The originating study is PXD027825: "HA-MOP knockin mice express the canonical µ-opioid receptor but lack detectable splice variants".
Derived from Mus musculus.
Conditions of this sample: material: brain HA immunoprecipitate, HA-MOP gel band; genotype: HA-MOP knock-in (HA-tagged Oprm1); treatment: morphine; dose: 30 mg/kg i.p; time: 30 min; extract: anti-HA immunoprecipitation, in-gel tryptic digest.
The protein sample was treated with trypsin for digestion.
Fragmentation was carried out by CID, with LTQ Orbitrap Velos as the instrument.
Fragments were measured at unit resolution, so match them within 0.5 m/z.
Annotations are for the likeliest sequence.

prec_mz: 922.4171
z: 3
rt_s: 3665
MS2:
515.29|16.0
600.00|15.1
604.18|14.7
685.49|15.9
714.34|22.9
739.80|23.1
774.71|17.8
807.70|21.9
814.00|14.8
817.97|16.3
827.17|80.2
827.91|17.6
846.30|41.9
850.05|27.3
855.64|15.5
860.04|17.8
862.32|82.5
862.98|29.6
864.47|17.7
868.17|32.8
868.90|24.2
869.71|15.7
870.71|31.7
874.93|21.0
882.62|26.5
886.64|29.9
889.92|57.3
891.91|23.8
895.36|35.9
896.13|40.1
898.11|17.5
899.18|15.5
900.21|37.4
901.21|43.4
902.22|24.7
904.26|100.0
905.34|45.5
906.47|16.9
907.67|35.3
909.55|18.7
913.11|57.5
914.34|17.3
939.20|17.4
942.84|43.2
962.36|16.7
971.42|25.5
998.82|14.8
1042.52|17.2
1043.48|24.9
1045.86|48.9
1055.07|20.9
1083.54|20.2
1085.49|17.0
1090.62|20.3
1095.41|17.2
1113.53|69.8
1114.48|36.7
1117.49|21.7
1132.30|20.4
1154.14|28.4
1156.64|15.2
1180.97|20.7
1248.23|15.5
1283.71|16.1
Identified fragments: 515.29 [y5] | 714.34 [y8 or b9] | 827.17 [y19²⁺] | 862.32 [y20²⁺ or b21²⁺] | 898.11 [y21²⁺ or b22²⁺] | 900.21 [b11] | 962.36 [y23²⁺ or b24²⁺] | 971.42 [y11 or b12] | 1042.52 [y12 or b13] | 1055.07 [y25²⁺ or b26²⁺] | 1083.54 [y26²⁺] | 1090.62 [b27²⁺] | 1095.41 [b14-H2O] | 1113.53 [b14] | 1114.48 [b14+i] | 1156.64 [y14]
Suggested sequence: DEAAAAAGGEGAAAPGE(me)QAGGAGAEGAAGGEPR
Assignment confidence: 35%
Other contenders: other (confidence 65%)
Observed mass: 2764.229 Da